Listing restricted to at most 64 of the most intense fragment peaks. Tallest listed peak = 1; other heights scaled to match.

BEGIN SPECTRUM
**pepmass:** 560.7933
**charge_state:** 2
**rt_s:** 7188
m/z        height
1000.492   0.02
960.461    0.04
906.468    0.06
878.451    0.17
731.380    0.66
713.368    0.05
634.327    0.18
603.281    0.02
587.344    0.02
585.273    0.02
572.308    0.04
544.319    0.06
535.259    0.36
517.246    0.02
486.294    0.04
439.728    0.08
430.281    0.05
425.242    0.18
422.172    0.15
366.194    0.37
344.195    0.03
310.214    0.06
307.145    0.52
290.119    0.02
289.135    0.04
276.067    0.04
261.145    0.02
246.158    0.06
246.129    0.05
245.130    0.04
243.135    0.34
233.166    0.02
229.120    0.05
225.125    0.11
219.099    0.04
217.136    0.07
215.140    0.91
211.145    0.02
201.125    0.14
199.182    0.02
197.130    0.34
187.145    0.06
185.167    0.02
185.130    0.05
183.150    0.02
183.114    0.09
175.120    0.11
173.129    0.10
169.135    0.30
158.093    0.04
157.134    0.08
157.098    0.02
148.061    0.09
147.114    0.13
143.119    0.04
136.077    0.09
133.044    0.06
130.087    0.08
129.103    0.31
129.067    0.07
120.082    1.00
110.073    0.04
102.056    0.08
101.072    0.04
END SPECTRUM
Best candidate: Q(+0.98)IFPVLDC(+57.02)K [99%]
PTMs: deamidation on Q1 and carbamidomethylation on C8
Precursor error: +7.7 ppm
Bond coverage: 7 of 8
Species: Homo sapiens
Annotation: 102.056 is a1, 120.082 is imm. F, 129.103 is y1-H2O, 130.087 is y1-NH3, 133.044 is imm. C(cam), 147.114 is y1, 169.135 is internal PV-CO, 197.130 is internal PV, 201.125 is internal LD-CO, 215.140 is a2, 217.136 is internal FP-CO, 225.125 is b2-H2O, 229.120 is internal LD, 243.135 is b2, 245.130 is internal FP, 276.067 is internal DC(+57.02), 289.135 is y2-H2O, 290.119 is y2-NH3, 307.145 is y2, 310.214 is internal PVL, 366.194 is y6²⁺, 422.172 is y3, 425.242 is internal PVLD, 439.728 is y7²⁺, 517.246 is y4-H2O, 535.259 is y4, 585.273 is internal PVLDC(+57.02), 634.327 is y5, 713.368 is y6-H2O, 731.380 is y6, 878.451 is y7

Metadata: The sample material stems from Homo sapiens. The digesting enzyme was trypsin. Frag. method: HCD.